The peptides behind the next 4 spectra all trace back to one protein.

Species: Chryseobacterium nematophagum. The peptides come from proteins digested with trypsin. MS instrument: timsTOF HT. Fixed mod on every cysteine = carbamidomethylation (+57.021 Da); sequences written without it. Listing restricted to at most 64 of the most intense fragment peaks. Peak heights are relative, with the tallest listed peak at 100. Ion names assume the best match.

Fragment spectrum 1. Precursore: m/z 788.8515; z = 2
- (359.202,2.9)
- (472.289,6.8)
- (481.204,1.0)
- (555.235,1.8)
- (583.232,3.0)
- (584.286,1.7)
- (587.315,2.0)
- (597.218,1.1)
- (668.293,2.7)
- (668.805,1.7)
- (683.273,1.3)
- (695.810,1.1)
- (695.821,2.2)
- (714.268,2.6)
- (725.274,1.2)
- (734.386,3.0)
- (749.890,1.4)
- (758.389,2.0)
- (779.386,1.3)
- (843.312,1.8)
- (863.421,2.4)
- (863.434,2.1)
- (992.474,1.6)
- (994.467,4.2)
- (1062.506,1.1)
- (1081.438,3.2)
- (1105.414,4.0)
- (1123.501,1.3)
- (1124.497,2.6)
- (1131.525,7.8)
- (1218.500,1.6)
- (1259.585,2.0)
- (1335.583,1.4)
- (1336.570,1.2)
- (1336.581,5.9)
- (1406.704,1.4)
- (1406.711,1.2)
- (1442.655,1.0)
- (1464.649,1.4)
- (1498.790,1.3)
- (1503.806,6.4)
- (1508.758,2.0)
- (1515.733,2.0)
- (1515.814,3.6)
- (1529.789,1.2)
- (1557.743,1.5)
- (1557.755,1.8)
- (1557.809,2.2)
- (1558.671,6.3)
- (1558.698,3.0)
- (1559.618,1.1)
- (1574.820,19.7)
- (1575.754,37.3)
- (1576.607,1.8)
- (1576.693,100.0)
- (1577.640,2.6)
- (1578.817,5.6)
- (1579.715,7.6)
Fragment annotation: {"1576.693": "precursor", "1131.525": "y9", "472.289": "y4", "994.467": "y8", "1105.414": "b9", "583.232": "b5", "734.386": "y6", "359.202": "y3", "714.268": "b6", "863.421": "y7", "695.821": "y11^2", "587.315": "y5", "1259.585": "y10", "843.312": "b7", "555.235": "a5", "1218.500": "b10"}
Sequences that fit:
1. GEMQHMEFDIPSR, 99%

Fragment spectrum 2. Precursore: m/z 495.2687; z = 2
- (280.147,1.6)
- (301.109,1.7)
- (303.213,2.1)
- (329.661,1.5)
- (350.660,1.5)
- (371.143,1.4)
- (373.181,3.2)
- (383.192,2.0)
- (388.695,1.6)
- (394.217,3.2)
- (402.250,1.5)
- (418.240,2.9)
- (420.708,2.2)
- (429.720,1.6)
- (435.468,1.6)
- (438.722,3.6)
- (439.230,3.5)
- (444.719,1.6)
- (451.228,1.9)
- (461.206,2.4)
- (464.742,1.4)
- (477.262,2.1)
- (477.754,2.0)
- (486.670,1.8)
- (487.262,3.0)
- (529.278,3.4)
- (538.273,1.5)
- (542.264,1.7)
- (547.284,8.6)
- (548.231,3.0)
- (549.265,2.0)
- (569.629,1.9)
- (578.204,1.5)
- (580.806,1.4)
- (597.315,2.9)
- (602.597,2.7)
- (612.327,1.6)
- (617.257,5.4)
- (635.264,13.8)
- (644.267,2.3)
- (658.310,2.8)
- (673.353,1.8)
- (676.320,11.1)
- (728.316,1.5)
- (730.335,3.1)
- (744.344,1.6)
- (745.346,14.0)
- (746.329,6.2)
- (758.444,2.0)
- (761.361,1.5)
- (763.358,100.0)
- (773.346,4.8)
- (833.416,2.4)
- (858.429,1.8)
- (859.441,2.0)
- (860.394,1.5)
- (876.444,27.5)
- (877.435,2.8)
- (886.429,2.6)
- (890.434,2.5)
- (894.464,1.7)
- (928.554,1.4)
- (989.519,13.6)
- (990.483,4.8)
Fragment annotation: {"763.358": "y6", "876.444": "y7", "745.346": "y6-H2O", "989.519": "precursor", "676.320": "y5", "547.284": "y4", "746.329": "y6-NH3", "438.722": "y7^2", "529.278": "y4-H2O", "373.181": "y6-H2O^2", "418.240": "y3", "658.310": "y5-H2O", "303.213": "y2", "858.429": "y7-H2O", "429.720": "y7-H2O^2", "329.661": "y5-H2O^2"}
Sequences that fit:
1. LLSEEDRK, 99%

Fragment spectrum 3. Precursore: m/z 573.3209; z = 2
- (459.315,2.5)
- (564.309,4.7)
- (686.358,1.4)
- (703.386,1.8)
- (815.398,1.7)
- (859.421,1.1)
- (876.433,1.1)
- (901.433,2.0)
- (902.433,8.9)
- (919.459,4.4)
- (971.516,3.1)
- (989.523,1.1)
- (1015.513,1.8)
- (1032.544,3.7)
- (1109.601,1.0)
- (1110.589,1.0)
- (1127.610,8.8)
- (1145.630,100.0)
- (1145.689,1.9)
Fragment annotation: {"1145.630": "precursor", "902.433": "y7-NH3", "564.309": "precursor-H2O^2", "919.459": "y7", "1032.544": "y8", "971.516": "b8", "459.315": "y3", "1015.513": "y8-NH3", "703.386": "y5", "815.398": "y6-NH3", "686.358": "y5-NH3"}
Sequences that fit:
1. LLSEEDRKR, 99%

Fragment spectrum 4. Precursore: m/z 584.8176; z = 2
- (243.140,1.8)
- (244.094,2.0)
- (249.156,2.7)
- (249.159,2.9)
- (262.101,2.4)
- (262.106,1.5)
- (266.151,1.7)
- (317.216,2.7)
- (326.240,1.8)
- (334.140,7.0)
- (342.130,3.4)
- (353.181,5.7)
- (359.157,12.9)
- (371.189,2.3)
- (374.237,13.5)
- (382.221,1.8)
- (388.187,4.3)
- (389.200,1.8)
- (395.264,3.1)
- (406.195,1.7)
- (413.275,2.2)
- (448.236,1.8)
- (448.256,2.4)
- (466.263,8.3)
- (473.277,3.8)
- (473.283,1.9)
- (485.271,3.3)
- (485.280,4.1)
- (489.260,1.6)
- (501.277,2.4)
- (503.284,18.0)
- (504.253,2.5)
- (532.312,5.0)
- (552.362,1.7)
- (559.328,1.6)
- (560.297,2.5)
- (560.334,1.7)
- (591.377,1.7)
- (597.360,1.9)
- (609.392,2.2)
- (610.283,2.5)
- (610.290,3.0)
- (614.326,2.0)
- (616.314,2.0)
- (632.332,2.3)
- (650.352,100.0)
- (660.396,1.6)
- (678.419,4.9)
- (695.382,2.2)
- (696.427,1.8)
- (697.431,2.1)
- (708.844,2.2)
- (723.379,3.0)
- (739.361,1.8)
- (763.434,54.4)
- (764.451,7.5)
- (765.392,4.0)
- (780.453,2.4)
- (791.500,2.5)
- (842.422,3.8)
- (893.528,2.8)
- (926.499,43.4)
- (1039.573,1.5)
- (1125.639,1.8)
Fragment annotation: {"650.352": "y6", "763.434": "y7", "926.499": "y8", "503.284": "y5", "374.237": "y4", "334.140": "int. FEG", "388.187": "b3-H2O", "485.271": "y5-H2O", "317.216": "y3", "501.277": "b4-H2O", "632.332": "y6-H2O", "243.140": "y5-H2O^2", "382.221": "y7^2", "406.195": "b3", "1039.573": "y9"}
Sequences that fit:
1. ELYIFEGLGK, 99%

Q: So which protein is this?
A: Large ribosomal subunit assembly factor BipA (typA, A0A3M7TIZ1).

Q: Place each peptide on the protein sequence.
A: ELYIFEGLGK (250-259), GEMQHMEFDIPSR (430-442), LLSEEDRK (586-593), LLSEEDRKR (586-594).

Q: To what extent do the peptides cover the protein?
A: 5%, that is 32 of 600 residues.